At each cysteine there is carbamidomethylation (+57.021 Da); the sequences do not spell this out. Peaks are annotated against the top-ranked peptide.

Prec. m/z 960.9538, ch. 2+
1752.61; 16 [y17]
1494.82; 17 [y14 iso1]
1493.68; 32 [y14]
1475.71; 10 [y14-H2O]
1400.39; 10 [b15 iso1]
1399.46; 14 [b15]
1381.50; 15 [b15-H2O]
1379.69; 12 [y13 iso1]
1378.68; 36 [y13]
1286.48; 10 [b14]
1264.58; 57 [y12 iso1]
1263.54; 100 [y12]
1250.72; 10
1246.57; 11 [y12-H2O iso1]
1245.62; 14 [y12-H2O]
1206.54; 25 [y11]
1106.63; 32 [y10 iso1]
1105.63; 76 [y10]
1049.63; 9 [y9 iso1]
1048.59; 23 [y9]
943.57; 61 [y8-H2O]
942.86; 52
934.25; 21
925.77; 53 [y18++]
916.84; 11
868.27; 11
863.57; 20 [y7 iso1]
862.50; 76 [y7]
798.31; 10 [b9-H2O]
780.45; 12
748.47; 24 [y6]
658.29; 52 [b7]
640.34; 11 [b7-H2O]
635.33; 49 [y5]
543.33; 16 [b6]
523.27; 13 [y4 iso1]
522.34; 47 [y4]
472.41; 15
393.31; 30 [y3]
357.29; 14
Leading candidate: APGSDDDGTGSVNLIEAFR 99%
Elemental formula: C80H125N23O32; Error: +3.6 ppm; Intensity explained: 87%; Source protein: Peptide hydrolase (M408DRAFT_73840, A0A0C3B2S6); Location: 226-244; Taxon: Serendipita vermifera; Neutral mass: 1919.893 Da

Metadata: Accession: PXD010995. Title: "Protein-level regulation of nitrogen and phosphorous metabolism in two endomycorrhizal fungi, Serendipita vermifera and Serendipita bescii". The sample was obtained from Serendipita vermifera MAFF 305830. Recorded for this sample: method: 2D LC-MS/MS, LTQ Orbitrap. Cleaved with trypsin. Fragment masses are of low resolution, good to about 0.5 m/z.